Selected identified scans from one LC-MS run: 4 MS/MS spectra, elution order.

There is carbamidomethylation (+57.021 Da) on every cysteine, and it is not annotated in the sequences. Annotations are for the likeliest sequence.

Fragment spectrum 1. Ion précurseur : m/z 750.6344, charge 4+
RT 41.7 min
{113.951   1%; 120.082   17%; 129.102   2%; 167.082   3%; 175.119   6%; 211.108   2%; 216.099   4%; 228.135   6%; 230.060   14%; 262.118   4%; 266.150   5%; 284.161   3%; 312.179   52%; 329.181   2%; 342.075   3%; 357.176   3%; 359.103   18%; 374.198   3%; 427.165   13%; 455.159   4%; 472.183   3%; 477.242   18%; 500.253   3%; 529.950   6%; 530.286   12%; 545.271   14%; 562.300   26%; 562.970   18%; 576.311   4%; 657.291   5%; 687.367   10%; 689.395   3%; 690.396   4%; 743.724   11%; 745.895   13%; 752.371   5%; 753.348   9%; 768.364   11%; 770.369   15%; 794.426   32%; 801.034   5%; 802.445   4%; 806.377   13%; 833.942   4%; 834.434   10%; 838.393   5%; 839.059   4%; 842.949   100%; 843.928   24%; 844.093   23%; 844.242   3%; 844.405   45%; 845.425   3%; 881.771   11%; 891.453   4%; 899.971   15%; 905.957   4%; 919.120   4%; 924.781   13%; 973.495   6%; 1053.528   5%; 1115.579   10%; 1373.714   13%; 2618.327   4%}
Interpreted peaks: y1 at 175.119, y2 at 312.179, y13^2 at 745.895, y14^2 at 794.426, y14^3 at 529.950, y15^2 at 842.949, y15^3 at 562.300, y16^2 at 899.971, y20^3 at 743.724, b2 at 228.135, b3 at 357.176, b7 at 770.369, b10 at 1053.528, b18^2 at 973.495, y15-H2O^2 at 833.942, y15-NH3^2 at 834.434, y16-NH3^2 at 891.453, b2-NH3 at 211.108, b7-NH3 at 753.348, a3 at 329.181, int NT at 216.099, int FN at 262.118, int VPS-H2O at 266.150, int VPS at 284.161, int PSVFN at 545.271, Imm-F at 120.082, y14^3 13C at 530.286
Best match: LNEQEGVPSVFNPPPSRPLQVNTADHR with an M+1 precursor
ID confidence: 0.90
Elemental formula: C130H204N40O42
Theoretical neutral mass: 2997.5057 Da
Cleavages seen: 11 of 26
Taxon: Homo sapiens
Measured neutral mass: 2998.508 Da (M+1 peak)

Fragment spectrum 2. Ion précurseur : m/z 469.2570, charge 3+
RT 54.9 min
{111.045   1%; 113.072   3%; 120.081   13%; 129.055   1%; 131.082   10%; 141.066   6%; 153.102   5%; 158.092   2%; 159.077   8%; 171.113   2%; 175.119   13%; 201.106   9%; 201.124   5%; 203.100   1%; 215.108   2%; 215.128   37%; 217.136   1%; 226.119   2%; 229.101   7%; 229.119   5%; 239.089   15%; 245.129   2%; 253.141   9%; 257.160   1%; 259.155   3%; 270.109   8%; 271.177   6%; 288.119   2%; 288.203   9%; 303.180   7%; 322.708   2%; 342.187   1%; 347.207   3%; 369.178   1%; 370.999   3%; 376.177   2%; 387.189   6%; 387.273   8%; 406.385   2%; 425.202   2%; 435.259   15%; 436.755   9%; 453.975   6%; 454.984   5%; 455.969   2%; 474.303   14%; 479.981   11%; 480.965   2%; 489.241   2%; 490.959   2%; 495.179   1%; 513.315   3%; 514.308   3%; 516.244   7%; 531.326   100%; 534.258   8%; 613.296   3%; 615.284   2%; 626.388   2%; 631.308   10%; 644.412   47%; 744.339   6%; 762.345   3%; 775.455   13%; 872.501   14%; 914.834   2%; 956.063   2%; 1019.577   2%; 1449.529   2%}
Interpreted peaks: y1 at 175.119, y2 at 288.203, y3 at 387.273, y4 at 474.303, y5 at 531.326, y6 at 644.412, y6^2 at 322.708, y7 at 775.455, y8 at 872.501, y8^2 at 436.755, y9 at 1019.577, b2 at 159.077, b3 at 288.119, b4 at 387.189, b5 at 534.258, b6 at 631.308, b7 at 762.345, y1-NH3 at 158.092, y2-NH3 at 271.177, y5-H2O at 513.315, y5-H2O^2 at 257.160, b2-H2O at 141.066, b3-H2O at 270.109, b4-H2O at 369.178, b5-H2O at 516.244, b6-H2O at 613.296, b7-H2O at 744.339, a2 at 131.082, int LG at 171.113, int PM-CO at 201.106, int EV-CO at 201.124, int FP-CO at 217.136, int PM at 229.101, int EV at 229.119, int FP at 245.129, int PML at 342.187, Imm-F at 120.081
Best match: GTEVFPMLGSVLR
ID confidence: 0.99
Elemental formula: C63H104N16O18S
Theoretical neutral mass: 1404.7435 Da
Cleavages seen: 11 of 12
Measured neutral mass: 1404.749 Da

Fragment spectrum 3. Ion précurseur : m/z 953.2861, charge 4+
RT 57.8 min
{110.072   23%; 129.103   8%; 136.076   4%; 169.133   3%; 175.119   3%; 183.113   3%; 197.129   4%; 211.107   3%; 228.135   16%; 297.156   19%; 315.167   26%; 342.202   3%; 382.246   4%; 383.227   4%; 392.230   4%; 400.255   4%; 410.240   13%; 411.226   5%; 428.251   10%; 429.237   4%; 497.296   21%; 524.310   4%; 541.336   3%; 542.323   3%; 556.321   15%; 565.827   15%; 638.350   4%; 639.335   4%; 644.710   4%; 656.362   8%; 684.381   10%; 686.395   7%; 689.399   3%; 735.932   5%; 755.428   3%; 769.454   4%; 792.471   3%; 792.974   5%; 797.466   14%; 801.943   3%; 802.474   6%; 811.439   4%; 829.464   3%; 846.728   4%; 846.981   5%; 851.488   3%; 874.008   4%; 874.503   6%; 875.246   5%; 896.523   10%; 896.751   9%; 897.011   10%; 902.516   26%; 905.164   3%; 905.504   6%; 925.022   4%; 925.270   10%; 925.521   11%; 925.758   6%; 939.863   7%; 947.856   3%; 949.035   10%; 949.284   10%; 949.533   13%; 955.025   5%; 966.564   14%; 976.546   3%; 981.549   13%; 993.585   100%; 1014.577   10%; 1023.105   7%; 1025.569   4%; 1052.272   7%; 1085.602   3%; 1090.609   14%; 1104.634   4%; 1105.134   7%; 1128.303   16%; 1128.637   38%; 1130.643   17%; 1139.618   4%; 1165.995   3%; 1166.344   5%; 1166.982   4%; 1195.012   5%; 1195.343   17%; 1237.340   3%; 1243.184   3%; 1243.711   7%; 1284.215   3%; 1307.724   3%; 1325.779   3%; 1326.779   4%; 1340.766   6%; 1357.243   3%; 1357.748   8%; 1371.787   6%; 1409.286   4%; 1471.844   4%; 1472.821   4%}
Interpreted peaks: y1 at 175.119, y5 at 556.321, y6 at 684.381, y7 at 797.466, y8 at 896.523, y9 at 993.585, y9^2 at 497.296, y10 at 1130.643, y10^2 at 565.827, y11 at 1243.711, y13 at 1371.787, y13^2 at 686.395, y14^2 at 735.932, y15^2 at 792.471, y16^2 at 874.008, y17^2 at 902.516, y18^2 at 966.564, y18^3 at 644.710, y19^2 at 1023.105, y20^2 at 1104.634, y22^2 at 1243.184, y23^2 at 1307.724, y24^2 at 1357.243, y24^3 at 905.164, y25^3 at 947.856, y26^3 at 981.549, y27^3 at 1014.577, y28^3 at 1052.272, y29^3 at 1090.609, y30^3 at 1128.303, y31^3 at 1165.995, y32^3 at 1195.012, y33^4 at 925.022, b2 at 228.135, b3 at 315.167, b4 at 428.251, b5 at 541.336, b6 at 656.362, b7 at 769.454, b12 at 1325.779, b14^2 at 801.943, b23^2 at 1284.215, b24^2 at 1340.766, b25^2 at 1409.286, b25^3 at 939.863, b29^3 at 1085.602, y9-NH3 at 976.546, b2-NH3 at 211.107, b3-H2O at 297.156, b4-H2O at 410.240, b4-NH3 at 411.226, b5-NH3 at 524.310, b6-H2O at 638.350, b6-NH3 at 639.335, b8-NH3 at 851.488, a4 at 400.255, p-NH3^4 at 949.035, int PV-CO at 169.133, int PV at 197.129, int ILD at 342.202, int SILD at 429.237, Imm-H at 110.072, Imm-Y at 136.076, y15^2 13C at 792.974, y16^2 13C at 874.503, y24^3 13C at 905.504, y33^4 13C at 925.270, y33^4 13C2 at 925.521, p-NH3^4 13C at 949.284, p-NH3^4 13C2 at 949.533, y20^2 13C at 1105.134, y30^3 13C at 1128.637, y32^3 13C at 1195.343, b12 13C at 1326.779, y24^2 13C at 1357.748
Best match: INSILDIVTKVENYYLKGYIVGAIHPVIQPVGQR
ID confidence: 0.90
Elemental formula: C177H285N45O48
Theoretical neutral mass: 3809.1244 Da
Cleavages seen: 28 of 33
Taxon: Homo sapiens
Measured neutral mass: 3809.115 Da

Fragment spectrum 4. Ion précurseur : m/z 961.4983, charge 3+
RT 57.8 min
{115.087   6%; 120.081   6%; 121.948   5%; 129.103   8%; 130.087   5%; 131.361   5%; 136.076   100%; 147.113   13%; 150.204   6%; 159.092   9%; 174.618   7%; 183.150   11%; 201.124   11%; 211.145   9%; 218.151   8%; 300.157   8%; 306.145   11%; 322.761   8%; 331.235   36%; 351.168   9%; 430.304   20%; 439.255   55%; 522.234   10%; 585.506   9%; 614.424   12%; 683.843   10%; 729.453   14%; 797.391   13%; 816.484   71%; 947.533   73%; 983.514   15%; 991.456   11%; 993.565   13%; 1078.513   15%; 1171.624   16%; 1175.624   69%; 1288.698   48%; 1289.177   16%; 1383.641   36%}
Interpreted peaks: y1 at 147.113, y2 at 218.151, y3 at 331.235, y4 at 430.304, y6 at 614.424, y7 at 729.453, y8 at 816.484, y9 at 947.533, y11 at 1175.624, y21^2 at 1171.624, b3 at 306.145, b12 at 1383.641, b14^2 at 797.391, y1-H2O at 129.103, y1-NH3 at 130.087, y2-NH3 at 201.124, b5-H2O at 522.234, a2 at 115.087, int PL-CO at 183.150, int PL at 211.145, int DAL at 300.157, int PLLD at 439.255, Imm-F at 120.081, Imm-Y at 136.076
Best match: AAYSFYNVHTQTPLLDLMSDALVLAK with an M+1 precursor
ID confidence: 0.90
Elemental formula: C132H205N31O39S
Theoretical neutral mass: 2880.4732 Da
Cleavages seen: 13 of 25
Taxon: Homo sapiens
Measured neutral mass: 2881.473 Da (M+1 peak)

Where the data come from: Organism(s): Homo sapiens. The enzyme used for digestion was trypsin. Which fragmentation method? HCD.